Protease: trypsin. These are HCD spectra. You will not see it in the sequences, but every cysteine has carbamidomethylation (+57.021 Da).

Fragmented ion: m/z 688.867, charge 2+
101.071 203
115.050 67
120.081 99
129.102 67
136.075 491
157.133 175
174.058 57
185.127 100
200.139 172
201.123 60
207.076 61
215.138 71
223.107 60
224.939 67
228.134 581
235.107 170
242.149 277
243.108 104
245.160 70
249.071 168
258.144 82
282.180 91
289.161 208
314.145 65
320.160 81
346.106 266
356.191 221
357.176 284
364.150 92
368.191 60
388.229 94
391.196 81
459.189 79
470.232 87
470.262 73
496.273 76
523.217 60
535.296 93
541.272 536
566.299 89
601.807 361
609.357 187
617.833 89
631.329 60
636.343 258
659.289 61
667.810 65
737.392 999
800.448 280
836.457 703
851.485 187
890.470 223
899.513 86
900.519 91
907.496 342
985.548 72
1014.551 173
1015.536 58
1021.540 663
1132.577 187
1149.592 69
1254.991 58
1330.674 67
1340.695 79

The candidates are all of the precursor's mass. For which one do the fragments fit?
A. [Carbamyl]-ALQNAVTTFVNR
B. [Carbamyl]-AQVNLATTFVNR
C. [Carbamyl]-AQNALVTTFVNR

A: [Carbamyl]-ALQNAVTTFVNR. Matches among the b and y ions: 14 for A, 7 for B and 9 for C.

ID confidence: confident, 99%
Peak identities: 289.161: y2, 388.229: y3, 535.296: y4, 636.343: y5, 737.392: y6, 836.457: y7, 907.496: y8, 1021.540: y9, 1149.592: y10, 115.050: b1, 228.134: b2, 356.191: b3, 470.232: b4, 541.272: b5, 890.470: y8-NH3, 1132.577: y10-NH3, 566.299: y10-H2O 2+, 200.139: a2, 201.123: internal VT, 242.149: internal LQ, 243.108: internal QN, 314.145: internal QNA, 101.071: Imm-Q, 120.081: Imm-F